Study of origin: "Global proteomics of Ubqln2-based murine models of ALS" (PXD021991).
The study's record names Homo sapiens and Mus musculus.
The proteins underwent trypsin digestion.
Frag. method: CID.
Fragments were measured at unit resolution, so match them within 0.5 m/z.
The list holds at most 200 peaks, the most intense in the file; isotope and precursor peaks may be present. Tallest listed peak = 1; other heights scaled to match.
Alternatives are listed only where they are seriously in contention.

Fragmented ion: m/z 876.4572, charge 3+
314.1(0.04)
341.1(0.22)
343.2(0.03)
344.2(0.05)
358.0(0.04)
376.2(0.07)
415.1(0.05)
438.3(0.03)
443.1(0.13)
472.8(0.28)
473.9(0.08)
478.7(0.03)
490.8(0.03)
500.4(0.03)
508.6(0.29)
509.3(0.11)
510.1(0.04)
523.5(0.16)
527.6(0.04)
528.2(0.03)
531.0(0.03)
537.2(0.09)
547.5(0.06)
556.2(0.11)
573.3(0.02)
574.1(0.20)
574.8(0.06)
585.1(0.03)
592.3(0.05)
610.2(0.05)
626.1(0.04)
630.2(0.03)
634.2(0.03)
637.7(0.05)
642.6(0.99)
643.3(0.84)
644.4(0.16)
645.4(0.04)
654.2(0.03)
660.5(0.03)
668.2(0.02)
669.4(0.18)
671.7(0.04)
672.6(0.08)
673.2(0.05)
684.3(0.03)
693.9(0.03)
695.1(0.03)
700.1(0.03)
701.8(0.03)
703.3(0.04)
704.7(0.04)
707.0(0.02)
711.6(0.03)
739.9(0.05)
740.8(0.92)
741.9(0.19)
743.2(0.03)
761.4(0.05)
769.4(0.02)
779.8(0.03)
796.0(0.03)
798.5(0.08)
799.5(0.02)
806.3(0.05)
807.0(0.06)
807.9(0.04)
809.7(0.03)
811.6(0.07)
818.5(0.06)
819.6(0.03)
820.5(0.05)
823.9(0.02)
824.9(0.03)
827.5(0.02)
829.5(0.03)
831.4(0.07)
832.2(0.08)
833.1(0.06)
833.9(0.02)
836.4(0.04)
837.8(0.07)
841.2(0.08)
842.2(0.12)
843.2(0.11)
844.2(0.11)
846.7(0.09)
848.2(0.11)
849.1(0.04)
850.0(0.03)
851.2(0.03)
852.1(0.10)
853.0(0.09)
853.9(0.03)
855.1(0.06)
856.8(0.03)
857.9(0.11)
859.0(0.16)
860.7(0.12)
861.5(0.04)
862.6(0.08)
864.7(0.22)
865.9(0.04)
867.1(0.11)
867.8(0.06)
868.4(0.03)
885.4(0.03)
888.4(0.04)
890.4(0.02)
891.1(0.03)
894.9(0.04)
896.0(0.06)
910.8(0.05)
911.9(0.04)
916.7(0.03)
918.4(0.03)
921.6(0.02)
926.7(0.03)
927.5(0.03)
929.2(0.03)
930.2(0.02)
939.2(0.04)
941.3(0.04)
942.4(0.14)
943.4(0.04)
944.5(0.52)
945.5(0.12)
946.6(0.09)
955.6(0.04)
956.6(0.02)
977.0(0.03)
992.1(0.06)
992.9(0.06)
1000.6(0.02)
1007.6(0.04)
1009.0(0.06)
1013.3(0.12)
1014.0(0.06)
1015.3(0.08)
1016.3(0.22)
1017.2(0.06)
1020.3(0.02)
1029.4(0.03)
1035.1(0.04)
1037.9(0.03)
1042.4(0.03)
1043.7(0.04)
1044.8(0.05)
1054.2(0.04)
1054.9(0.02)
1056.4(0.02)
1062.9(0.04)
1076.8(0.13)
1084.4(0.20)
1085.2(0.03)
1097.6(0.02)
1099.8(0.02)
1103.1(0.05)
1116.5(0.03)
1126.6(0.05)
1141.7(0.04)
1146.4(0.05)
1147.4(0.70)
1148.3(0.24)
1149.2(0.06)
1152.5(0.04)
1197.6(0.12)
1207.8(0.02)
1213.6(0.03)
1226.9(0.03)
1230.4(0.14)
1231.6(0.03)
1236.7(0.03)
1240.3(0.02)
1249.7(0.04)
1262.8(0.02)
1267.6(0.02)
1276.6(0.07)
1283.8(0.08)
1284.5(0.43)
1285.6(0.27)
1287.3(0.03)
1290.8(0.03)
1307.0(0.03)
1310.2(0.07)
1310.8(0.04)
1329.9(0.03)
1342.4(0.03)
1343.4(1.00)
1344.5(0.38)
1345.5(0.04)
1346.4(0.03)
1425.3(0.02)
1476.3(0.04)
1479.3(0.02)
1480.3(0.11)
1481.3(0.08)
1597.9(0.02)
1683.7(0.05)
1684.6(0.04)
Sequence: (tmt)-QSGAAPFGAMPVPDQPPSASEK(tmt)
Confidence in the match: fairly high
Calculated mass: 2626.3467 Da; Precursor error: +1.2 ppm; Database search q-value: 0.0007; Precursor neutral mass: 2626.350 Da
Identified fragments: y7 2+ at 472.8, b9 2+ at 508.6, b4-NH3 at 556.2, y3-H2O or b10 2+ at 574.1, y3 at 592.3, y10 2+ at 642.6, y12 2+ at 740.8, b15 2+ or y14 2+ at 842.2, b7 at 888.4, y7 at 944.5, y7 isotope at 945.5, b9 at 1016.3, b9 isotope at 1017.2, b10 at 1147.4, b10 isotope at 1148.3, y10 at 1284.5, y10 isotope at 1285.6, b12 at 1343.4, b12 isotope at 1344.5, b15 at 1683.7, b15 isotope at 1684.6